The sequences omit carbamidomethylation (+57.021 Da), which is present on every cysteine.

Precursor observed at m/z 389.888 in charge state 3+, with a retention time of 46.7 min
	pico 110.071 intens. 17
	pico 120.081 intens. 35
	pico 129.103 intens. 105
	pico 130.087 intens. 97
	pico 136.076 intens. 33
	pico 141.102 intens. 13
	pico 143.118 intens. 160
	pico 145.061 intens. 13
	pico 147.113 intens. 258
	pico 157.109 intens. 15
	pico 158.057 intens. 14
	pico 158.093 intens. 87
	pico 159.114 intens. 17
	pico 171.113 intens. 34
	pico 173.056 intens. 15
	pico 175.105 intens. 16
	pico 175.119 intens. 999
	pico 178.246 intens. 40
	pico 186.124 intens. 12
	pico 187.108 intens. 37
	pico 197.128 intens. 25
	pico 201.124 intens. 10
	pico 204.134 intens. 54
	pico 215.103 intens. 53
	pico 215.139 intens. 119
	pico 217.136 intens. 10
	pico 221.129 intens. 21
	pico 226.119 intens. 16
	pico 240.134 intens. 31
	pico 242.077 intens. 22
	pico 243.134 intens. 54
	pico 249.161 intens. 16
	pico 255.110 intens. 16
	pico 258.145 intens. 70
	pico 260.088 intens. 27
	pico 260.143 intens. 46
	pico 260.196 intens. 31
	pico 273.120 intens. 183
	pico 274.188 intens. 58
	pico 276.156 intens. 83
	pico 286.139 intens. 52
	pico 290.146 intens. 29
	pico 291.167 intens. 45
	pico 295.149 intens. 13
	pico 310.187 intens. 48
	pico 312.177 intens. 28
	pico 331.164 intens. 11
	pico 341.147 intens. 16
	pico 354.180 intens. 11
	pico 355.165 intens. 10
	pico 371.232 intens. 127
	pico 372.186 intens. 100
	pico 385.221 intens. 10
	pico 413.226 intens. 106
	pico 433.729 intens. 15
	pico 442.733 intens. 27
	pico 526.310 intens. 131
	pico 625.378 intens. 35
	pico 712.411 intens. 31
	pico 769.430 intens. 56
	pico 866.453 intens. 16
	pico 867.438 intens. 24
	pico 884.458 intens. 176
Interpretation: IGIDGSVLTHR 0.99
Mods: none; Elemental formula: C50H86N16O16; Share of listed intensity explained: 57%; Backbone bonds with an ion: 9 of 10; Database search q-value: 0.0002; Neutral mass: 1166.642 Da; Residues the ladder does not order: I1-G2
Peak labels: imm. H 110.071; a2 143.118; GS internal 145.061; y1-18 157.109; y1-17 158.093; SV-28 internal 159.114; b2 171.113; DG internal 173.056; y1 175.119; SV internal 187.108; LT-18 internal 197.128; LT internal 215.139; DGS-18 internal 242.077; DGS internal 260.088; GID internal 286.139; y2-17 295.149; y2 312.177; y7(2+) 385.221; y3 413.226; y8-18(2+) 433.729; y8(2+) 442.733; y4 526.310; y5 625.378; y6 712.411; y7 769.430; y8-18 866.453; y8-17 867.438; y8 884.458

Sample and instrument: The biological material was derived from Moorella thermoacetica ATCC 39073. Proteins were subjected to digestion with trypsin. Spectra were recorded on Orbitrap Fusion Lumos using HCD fragmentation.